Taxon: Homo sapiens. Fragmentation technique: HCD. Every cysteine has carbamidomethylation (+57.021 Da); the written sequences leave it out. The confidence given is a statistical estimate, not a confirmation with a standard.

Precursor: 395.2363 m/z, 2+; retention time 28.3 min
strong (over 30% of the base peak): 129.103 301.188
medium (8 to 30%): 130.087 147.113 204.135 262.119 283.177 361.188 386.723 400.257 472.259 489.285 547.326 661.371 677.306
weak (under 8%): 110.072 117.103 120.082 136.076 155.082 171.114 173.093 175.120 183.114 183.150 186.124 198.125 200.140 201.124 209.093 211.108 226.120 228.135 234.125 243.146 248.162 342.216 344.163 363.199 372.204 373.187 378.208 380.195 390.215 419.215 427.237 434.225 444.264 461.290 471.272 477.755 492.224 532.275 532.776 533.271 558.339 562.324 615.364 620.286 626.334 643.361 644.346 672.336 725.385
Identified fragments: y1 +K (147.113) | y2 +G (204.135) | y3 +P (301.188) | y4 +V (400.257) | y5 +F (547.326) | y6 +N (661.371) | b2 +KN (243.146) | b3 +F (390.215) | b4 +V (489.285) | b6 +PG (643.361) | y1-H2O (129.103) | y1-NH3 (130.087) | y2-H2O (186.124) | y3-H2O (283.177) | y6-NH3 (644.346) | b2-NH3 (226.120) | b3-H2O (372.204) | b3-NH3 (373.187) | b4-H2O (471.272) | b4-NH3 (472.259) | b6-NH3 (626.334) | a4 (461.290) | a6 (615.364) | prec-NH3 2+ (386.723) | PG internal (155.082) | NF-CO internal (234.125) | NF internal (262.119) | NFV internal (361.188) | F immonium (120.082)
Call: KNFVPGK (prob. 0.99)
PTMs: none | Calculated mass: 788.4545 Da | Precursor mass error: +4.5 ppm | Matched intensity: 76% | Measured neutral mass: 788.458 Da | Order not fixed by the main ion series: none